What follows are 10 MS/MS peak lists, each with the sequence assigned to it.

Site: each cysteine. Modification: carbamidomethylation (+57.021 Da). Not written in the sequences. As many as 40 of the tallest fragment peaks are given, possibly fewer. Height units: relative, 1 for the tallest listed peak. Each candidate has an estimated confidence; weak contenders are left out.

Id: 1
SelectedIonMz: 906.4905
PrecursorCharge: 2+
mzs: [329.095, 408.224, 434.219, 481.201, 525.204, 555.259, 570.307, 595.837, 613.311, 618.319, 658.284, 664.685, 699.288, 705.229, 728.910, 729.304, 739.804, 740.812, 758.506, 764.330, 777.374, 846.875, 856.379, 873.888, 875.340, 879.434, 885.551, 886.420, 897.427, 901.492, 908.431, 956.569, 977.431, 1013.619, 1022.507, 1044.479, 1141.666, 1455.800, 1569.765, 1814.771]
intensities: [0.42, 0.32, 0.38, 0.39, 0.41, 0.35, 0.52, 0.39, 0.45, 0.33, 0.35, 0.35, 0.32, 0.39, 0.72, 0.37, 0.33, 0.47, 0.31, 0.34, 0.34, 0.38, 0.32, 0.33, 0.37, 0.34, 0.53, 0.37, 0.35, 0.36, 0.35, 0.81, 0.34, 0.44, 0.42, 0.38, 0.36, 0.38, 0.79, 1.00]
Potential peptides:
* GWLAQDQGAQGLLIVSR [0.90]
Peak annotations: 885.55 -> y8, 1013.62 -> y10, 1455.80 -> y14, 1141.67 -> y11, 856.38 -> b8

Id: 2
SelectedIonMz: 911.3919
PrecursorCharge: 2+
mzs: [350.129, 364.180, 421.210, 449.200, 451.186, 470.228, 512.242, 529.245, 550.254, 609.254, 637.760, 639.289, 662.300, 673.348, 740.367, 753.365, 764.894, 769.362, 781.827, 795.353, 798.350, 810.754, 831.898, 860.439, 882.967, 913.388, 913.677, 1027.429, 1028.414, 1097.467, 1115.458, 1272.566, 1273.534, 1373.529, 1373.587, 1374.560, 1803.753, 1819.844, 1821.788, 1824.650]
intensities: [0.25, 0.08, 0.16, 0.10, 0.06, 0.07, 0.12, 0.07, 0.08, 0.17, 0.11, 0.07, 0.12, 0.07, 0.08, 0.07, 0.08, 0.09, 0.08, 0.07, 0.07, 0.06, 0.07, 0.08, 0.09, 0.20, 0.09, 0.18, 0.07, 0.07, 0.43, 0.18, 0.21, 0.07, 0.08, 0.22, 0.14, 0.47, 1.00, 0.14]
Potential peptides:
* YGEVTSASNCTDFQSR [0.90]
Peak annotations: 1821.79 -> precursor, 350.13 -> b3, 913.39 -> y7, 1027.43 -> y8, 421.21 -> a4, 449.20 -> b4, 550.25 -> b5, 1373.59 -> y12, 795.35 -> b8, 753.37 -> y6

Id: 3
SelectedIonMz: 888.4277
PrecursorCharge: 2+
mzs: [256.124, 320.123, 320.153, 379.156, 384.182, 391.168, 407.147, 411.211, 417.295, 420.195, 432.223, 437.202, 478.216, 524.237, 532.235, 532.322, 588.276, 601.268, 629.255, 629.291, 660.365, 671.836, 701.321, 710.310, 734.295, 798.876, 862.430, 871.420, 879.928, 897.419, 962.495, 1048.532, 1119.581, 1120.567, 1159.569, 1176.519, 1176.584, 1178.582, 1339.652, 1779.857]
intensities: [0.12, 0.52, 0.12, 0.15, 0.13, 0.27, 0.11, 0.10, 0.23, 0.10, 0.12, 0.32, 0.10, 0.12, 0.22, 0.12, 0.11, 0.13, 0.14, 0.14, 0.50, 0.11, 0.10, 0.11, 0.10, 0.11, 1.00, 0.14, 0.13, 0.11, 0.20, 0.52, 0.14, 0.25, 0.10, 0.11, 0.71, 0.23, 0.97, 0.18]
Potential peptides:
* YSSVYGASVSDEDLKR [0.90]
Peak annotations: 862.43 -> y7, 1339.65 -> y12, 1176.58 -> y11, 320.12 -> b3-H2O, 1048.53 -> y9, 660.37 -> y5, 437.20 -> b4, 1119.58 -> y10, 879.93 -> precursor-NH3(2+), 710.31 -> b7-H2O, 1159.57 -> y11-NH3

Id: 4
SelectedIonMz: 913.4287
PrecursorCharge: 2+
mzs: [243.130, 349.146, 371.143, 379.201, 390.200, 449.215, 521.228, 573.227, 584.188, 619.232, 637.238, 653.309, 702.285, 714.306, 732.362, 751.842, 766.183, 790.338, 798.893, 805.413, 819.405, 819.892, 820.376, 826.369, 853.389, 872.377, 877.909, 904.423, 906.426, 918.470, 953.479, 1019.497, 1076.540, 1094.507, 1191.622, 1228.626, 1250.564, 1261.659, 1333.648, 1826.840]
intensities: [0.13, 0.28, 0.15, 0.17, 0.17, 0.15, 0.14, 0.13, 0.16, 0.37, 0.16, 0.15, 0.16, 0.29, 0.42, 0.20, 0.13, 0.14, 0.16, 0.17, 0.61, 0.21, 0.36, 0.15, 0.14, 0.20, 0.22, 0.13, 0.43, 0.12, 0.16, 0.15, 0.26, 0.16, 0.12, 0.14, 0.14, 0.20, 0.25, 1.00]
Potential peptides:
* SSGSSSSGLGTVSSSPASQR [0.90]
Peak annotations: 819.41 -> y8, 732.36 -> y7, 619.23 -> b8-H2O, 1076.54 -> y11, 1333.65 -> y14, 637.24 -> b8, 1094.51 -> b13, 1019.50 -> y10, 1250.56 -> b15-H2O, 1228.63 -> y13-H2O, 904.42 -> precursor-H2O(2+), 918.47 -> y9

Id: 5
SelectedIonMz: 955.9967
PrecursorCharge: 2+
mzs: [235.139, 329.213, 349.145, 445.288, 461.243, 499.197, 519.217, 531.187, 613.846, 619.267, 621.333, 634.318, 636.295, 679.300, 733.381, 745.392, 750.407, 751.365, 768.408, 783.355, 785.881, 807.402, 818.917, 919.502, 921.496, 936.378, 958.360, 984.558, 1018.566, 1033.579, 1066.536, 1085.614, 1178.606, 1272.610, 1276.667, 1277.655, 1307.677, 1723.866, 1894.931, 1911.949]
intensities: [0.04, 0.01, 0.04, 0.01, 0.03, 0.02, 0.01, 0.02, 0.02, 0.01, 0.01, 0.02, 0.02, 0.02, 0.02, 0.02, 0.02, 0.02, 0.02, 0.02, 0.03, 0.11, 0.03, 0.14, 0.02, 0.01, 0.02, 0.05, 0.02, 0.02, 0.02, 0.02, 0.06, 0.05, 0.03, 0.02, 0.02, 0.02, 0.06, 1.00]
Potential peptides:
* VYLTQQCVPFTISQAR [0.90]
Peak annotations: 919.50 -> y8, 1178.61 -> y10, 235.14 -> a2, 461.24 -> y4, 1018.57 -> y9, 733.38 -> b6

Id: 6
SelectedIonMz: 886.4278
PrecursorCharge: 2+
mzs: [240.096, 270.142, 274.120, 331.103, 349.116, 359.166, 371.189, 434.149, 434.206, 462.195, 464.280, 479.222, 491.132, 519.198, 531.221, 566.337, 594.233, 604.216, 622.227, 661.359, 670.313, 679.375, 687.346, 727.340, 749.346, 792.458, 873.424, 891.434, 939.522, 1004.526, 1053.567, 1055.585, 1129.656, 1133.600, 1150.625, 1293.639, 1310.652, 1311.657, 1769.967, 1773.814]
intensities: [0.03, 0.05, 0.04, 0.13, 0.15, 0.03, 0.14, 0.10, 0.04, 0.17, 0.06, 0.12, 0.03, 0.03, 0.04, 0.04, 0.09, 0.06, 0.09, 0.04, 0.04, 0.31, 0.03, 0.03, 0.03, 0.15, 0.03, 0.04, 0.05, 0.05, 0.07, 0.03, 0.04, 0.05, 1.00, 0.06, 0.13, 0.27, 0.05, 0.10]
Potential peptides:
* TSCLCPNFINTGFIK [0.99]
Peak annotations: 1150.63 -> y10, 679.38 -> y6, 462.20 -> b4, 792.46 -> y7, 349.12 -> b3, 1310.65 -> y11, 331.10 -> b3-H2O, 434.15 -> int. CLC, 594.23 -> a5, 622.23 -> b5, 1053.57 -> y9, 1293.64 -> y11-NH3, 604.22 -> b5-H2O, 464.28 -> y4, 1133.60 -> y10-NH3, 939.52 -> y8, 434.21 -> a4, 661.36 -> y6-H2O, 274.12 -> int. CL, 519.20 -> int. CPNF, 687.35 -> int. PNFINT, 359.17 -> int. PNF

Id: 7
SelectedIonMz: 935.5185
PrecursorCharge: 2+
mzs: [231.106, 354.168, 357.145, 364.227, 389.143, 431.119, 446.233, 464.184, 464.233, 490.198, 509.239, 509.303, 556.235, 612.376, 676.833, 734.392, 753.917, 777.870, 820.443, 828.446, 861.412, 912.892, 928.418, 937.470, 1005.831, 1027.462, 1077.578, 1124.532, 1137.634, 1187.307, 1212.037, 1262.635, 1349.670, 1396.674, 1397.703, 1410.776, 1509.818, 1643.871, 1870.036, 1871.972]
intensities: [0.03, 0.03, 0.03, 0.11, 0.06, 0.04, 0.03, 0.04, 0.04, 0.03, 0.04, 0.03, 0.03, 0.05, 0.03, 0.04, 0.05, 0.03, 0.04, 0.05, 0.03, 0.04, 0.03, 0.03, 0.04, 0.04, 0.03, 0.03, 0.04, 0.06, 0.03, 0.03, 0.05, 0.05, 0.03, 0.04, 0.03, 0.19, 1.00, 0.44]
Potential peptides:
* ILHPLCPVFSLGYVVR [0.90]
Peak annotations: 1643.87 -> y14, 364.23 -> b3, 753.92 -> y13(2+), 734.39 -> b6, 1077.58 -> b9

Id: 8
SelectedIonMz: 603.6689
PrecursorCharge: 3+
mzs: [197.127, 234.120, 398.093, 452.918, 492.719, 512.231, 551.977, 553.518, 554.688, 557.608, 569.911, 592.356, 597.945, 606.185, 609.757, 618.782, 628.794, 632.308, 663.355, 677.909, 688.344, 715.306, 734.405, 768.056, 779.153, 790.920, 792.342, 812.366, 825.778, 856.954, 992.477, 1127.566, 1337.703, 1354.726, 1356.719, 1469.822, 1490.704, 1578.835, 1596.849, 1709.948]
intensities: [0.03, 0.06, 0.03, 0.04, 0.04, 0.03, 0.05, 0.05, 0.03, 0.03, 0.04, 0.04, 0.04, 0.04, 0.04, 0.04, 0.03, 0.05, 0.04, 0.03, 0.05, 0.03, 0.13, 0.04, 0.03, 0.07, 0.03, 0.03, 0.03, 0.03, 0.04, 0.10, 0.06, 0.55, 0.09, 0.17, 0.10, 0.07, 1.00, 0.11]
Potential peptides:
* VIELPLRPQLSLDCR [0.85]
Peak annotations: 1596.85 -> y13, 1354.73 -> y11, 734.41 -> y12(2+), 1709.95 -> y14, 1127.57 -> y9-NH3, 1578.84 -> y13-H2O, 1337.70 -> y11-NH3, 592.36 -> int. PLRPQ

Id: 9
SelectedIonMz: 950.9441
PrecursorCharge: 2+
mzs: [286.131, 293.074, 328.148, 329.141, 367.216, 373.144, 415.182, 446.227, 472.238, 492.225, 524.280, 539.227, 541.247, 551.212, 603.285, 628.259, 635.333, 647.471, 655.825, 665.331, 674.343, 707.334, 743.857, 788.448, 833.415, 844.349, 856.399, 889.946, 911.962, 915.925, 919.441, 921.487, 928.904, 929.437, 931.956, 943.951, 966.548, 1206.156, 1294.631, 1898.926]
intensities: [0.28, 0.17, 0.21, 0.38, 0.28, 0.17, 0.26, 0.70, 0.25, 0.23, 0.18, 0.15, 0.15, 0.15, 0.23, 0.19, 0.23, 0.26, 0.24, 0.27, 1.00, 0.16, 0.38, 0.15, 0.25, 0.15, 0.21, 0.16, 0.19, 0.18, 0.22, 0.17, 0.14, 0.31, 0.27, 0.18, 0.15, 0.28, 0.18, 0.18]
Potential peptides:
* DVAECGPQQELDLSSPR [0.90]
Peak annotations: 674.34 -> y6, 446.23 -> y4, 743.86 -> y13(2+), 415.18 -> b4, 635.33 -> y11(2+)

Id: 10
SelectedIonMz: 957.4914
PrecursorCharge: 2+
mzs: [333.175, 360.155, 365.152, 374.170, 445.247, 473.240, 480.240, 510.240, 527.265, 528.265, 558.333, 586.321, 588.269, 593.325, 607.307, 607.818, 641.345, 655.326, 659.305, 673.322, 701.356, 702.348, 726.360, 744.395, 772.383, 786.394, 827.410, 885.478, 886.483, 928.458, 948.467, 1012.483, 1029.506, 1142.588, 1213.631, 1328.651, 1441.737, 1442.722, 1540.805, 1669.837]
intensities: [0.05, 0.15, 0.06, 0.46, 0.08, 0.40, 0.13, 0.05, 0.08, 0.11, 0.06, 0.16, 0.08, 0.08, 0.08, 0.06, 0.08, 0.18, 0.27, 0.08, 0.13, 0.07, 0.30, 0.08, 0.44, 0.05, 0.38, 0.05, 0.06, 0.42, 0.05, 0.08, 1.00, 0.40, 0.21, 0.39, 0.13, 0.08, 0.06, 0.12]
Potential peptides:
* IMEVIDAITTTAQSHQR [0.99]
Peak annotations: 1029.51 -> y9, 374.17 -> b3, 772.38 -> b7, 928.46 -> y8, 473.24 -> b4, 1142.59 -> y10, 1328.65 -> y12, 827.41 -> y7, 726.36 -> y6, 1213.63 -> y11, 655.33 -> y5, 586.32 -> b5, 360.16 -> int. MEV, 1441.74 -> y13, 701.36 -> b6, 1669.84 -> y15, 744.40 -> a7, 1012.48 -> y9-NH3, 607.31 -> y11(2+), 527.27 -> y4, 445.25 -> a4, 558.33 -> a5, 1540.81 -> y14, 885.48 -> b8, 510.24 -> y4-NH3, 948.47 -> precursor-H2O(2+)

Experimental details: Species of origin: Mus musculus. Cleavage enzyme: trypsin. Mass spectrometer used: timsTOF Pro. Fragment m/z values are singly charged equivalents where a charge could be assigned, and as recorded otherwise.